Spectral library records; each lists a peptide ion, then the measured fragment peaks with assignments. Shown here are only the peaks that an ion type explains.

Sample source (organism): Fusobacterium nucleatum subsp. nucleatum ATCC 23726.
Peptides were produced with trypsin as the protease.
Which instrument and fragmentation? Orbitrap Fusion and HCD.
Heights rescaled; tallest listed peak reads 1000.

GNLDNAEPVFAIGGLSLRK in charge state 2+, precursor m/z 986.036
169.134|47 (internal PV-CO)
172.072|129 (b2+)
197.129|71 (internal PV)
200.140|47 (internal NL-CO)
201.124|70 (internal LS)
228.135|50 (internal NL)
230.078|50 (internal DN)
242.150|48 (internal AIG)
285.156|46 (b3+)
301.115|55 (internal DNA)
343.162|53 (internal NLD)
415.235|65 (internal PVFA)
497.200|92 (b5-NH3+)
568.238|70 (b6-NH3+)
585.265|80 (b6+)
697.282|45 (b7-NH3+)
730.459|219 (y7+)
843.542|112 (y8+)
914.580|143 (y9+)
1061.649|181 (y10+)
1160.715|41 (y11+)
1240.743|76 (y12-NH3+)
1257.770|1000 (y12+)
1386.812|183 (y13+)
1457.850|82 (y14+)
Probability: 0.99

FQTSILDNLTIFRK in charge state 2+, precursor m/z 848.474
147.113|89 (y1+)
173.129|83 (internal SI-CO)
189.087|72 (internal TS)
201.124|115 (internal SI)
212.104|83 (internal QT-H2O)
215.140|71 (internal LT)
230.114|77 (internal QT)
259.108|353 (b2-NH3+)
276.135|1000 (b2+)
303.215|102 (y2+)
359.173|120 (b3-H2O+)
377.183|171 (b3+)
446.205|198 (b4-H2O+)
450.284|154 (y3+)
563.368|110 (y4+)
664.417|265 (y5+)
777.502|116 (y6+)
874.520|126 (y7-NH3+)
891.544|676 (y7+)
989.546|105 (y8-NH3+)
1006.571|623 (y8+)
1102.633|109 (y9-NH3+)
1119.655|948 (y9+)
1232.739|271 (y10+)
1319.772|381 (y11+)
1403.801|86 (y12-NH3+)
1420.820|613 (y12+)
Probability: 0.99

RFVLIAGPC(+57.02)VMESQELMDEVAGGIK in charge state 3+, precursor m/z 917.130
185.165|239 (internal VL-CO)
198.087|112 (internal SQ-H2O)
199.181|277 (internal LI-CO)
213.160|156 (internal VL)
216.098|215 (internal SQ)
226.119|169 (internal AGP)
227.176|182 (internal LI)
258.091|125 (internal PC(+57.02))
258.109|115 (internal QE)
261.091|161 (internal ME)
315.112|129 (internal GPC(+57.02))
317.219|202 (y3+)
327.132|116 (internal ESQ-H2O)
345.141|211 (internal ESQ)
357.160|126 (internal PC(+57.02)V)
374.241|498 (y4+)
376.118|123 (internal MDE)
379.239|116 (b7++)
403.246|119 (b3+)
445.278|784 (y5+)
488.335|129 (a4+)
516.330|361 (b4+)
544.347|343 (y6+)
557.316|117 (b10++)
601.420|391 (a5+)
629.415|845 (b5+)
672.458|247 (a6+)
673.388|335 (y7+)
700.452|896 (b6+)
757.473|1000 (b7+)
788.416|570 (y8+)
919.457|884 (y9+)
986.564|165 (a9+)
1014.555|566 (b9+)
1032.538|651 (y10+)
1085.631|560 (a10+)
1113.625|601 (b10+)
1161.581|366 (y11+)
1216.668|231 (a11+)
1244.665|332 (b11+)
1272.616|156 (y12-NH3+)
1345.719|180 (a12+)
1373.707|341 (b12+)
1376.676|354 (y13+)
1460.737|112 (b13+)
1505.718|193 (y14+)
Probability: 0.99

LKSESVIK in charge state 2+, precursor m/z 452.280
102.055|17 (immonium E)
129.102|1000 (y1-H2O+)
130.086|114 (y1-NH3+)
147.113|174 (y1+)
225.160|33 (b2-NH3+)
242.187|60 (b2+)
260.197|140 (y2+)
286.104|134 (internal SES-H2O)
304.115|105 (internal SES)
359.266|22 (y3+)
387.225|33 (y7-NH3++)
395.738|41 (y7++)
403.183|76 (internal SESV)
446.298|64 (y4+)
575.341|26 (y5+)
616.367|18 (a6+)
626.352|23 (b6-H2O+)
644.362|50 (b6+)
662.373|315 (y6+)
773.442|27 (y7-NH3+)
790.467|68 (y7+)
Probability: 0.99